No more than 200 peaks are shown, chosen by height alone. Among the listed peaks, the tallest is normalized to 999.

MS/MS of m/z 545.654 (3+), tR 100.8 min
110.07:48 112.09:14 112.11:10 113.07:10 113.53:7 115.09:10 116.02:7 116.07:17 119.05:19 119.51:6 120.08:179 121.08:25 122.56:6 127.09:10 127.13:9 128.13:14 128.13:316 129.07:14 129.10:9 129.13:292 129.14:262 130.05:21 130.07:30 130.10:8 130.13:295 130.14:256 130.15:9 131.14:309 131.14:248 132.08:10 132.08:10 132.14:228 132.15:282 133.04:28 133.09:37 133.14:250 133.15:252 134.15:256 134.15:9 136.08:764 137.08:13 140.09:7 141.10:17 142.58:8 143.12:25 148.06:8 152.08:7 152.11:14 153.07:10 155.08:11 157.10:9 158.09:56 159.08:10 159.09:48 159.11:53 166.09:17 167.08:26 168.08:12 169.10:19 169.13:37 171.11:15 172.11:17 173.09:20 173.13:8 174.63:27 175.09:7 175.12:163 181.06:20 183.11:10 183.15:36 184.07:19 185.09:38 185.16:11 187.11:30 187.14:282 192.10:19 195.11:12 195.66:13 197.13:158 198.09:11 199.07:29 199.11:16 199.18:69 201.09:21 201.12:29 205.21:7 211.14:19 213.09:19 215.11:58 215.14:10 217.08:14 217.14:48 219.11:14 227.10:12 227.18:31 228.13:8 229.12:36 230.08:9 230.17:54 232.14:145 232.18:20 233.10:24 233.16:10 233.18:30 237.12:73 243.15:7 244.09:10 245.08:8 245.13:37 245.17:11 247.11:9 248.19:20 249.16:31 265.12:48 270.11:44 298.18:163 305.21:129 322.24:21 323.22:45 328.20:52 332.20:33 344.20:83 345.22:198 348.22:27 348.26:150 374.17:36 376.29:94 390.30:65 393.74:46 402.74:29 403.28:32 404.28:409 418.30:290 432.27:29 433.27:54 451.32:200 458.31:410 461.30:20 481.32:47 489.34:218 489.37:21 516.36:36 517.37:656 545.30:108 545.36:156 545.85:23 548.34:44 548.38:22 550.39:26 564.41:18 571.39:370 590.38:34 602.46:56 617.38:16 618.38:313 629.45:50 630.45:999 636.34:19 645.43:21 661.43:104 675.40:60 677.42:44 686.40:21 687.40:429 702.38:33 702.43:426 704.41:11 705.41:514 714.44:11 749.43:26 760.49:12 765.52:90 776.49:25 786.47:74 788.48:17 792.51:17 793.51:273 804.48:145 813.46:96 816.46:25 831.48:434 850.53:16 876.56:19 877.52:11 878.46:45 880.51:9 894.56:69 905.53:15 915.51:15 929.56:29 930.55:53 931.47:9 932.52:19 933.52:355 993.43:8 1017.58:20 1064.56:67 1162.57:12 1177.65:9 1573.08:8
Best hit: [TMTpro]-IAESVEMLILGR
Reliability: very strong, 99%
Close rivals: nothing close
Chemical formula: C66[13C]7H128N16[15N]2O21S; Theoretical neutral mass: 1633.9398 Da; Cleavages seen: 11 of 11; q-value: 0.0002; Protein: Solute carrier family 2, facilitated glucose transporter member 3 (Slc2a3, Q07647); Position in protein: 113-124; Neutral mass: 1633.940 Da
Identified fragments:
175.12 → y1
232.14 → y2
345.22 → y3
458.31 → y4
571.39 → y5
702.43 → y6
831.48 → y7
930.55 → y8
1017.58 → y9
418.30 → b1
489.34 → b2
618.38 → b3
705.41 → b4
804.48 → b5
933.52 → b6
1064.56 → b7
1177.65 → b8
158.09 → y1-NH3
215.11 → y2-NH3
328.20 → y3-NH3
813.46 → y7-H2O
687.40 → b4-H2O
786.47 → b5-H2O
915.51 → b6-H2O
390.30 → a1
590.38 → a3
677.42 → a4
776.49 → a5
905.53 → a6
143.12 → internal LG-CO
159.11 → internal SV-CO
169.10 → internal SV-H2O
171.11 → internal LG
173.09 → internal AE-CO
187.11 → internal SV
199.07 → internal ES-H2O
199.18 → internal LI-CO
201.09 → internal AE
201.12 → internal VE-CO
217.08 → internal ES
217.14 → internal ML-CO
227.18 → internal LI
229.12 → internal VE
245.13 → internal ML
374.17 → internal EML
112.09 → imm(R-NH3)
305.21 → whole tag
127.13 → tag reporter
128.13 → tag reporter
128.13 → tag reporter
129.13 → tag reporter
129.14 → tag reporter
130.13 → tag reporter
130.14 → tag reporter
130.15 → tag reporter
131.14 → tag reporter
131.14 → tag reporter
132.14 → tag reporter
132.15 → tag reporter
133.14 → tag reporter
133.15 → tag reporter
134.15 → tag reporter
134.15 → tag reporter

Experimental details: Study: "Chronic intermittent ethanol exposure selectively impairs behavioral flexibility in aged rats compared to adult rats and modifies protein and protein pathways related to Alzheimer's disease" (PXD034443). Sample: Rattus norvegicus. Conditions of this sample: material: hippocampus; time: aged (70 weeks old at start); tmt mix: ethanol gavage and water gavage rats; fraction: 14. The digest was prepared with trypsin. Acquisition instrument: Q Exactive HF.